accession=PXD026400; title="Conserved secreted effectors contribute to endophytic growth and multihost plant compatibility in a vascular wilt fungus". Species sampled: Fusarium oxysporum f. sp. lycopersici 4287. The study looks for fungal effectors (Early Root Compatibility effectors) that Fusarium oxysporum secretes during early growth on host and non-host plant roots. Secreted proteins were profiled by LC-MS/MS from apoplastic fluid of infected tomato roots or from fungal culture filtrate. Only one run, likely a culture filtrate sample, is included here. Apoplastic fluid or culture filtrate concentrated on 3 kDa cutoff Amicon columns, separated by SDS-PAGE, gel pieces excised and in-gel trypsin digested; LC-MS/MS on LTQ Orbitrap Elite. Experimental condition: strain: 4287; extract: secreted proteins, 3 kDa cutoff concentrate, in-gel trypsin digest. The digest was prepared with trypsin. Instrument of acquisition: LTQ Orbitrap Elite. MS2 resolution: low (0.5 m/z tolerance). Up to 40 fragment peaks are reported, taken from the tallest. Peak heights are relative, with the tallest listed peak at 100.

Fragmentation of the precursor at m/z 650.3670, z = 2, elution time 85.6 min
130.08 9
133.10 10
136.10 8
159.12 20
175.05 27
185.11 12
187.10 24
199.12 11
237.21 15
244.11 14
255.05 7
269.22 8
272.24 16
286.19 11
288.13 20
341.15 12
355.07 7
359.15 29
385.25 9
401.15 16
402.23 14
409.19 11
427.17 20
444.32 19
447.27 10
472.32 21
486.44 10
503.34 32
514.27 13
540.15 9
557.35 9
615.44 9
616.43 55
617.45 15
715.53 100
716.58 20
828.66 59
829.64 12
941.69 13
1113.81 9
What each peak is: 159.12 is a2+ | 175.05 is y1+ | 187.10 is b2+ | 244.11 is b3+ | 272.24 is y2-NH3+ | 341.15 is b4-H2O+ | 359.15 is b4+ | 385.25 is y3-NH3+ | 444.32 is a5+ | 472.32 is b5+ | 503.34 is y4+ | 557.35 is y10++ or a6+ | 616.43 is y5+ | 617.45 is y5+ M+1 | 715.53 is y6+ | 716.58 is y6+ M+1 | 828.66 is y7+ | 829.64 is y7+ M+1 | 941.69 is y8+ | 1113.81 is y10+
First choice: ADGDLIVLTLNR (secure)
Mods: none
Chemical formula: C56H98N16O19
Monoisotopic mass: 1298.7194 Da
Precursor error: +0.0 ppm
Explained intensity: 69%
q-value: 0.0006
Taxon: Fusarium oxysporum
Measured neutral mass: 1298.719 Da
Residues whose order the peaks leave open: A1-D2, T9-N11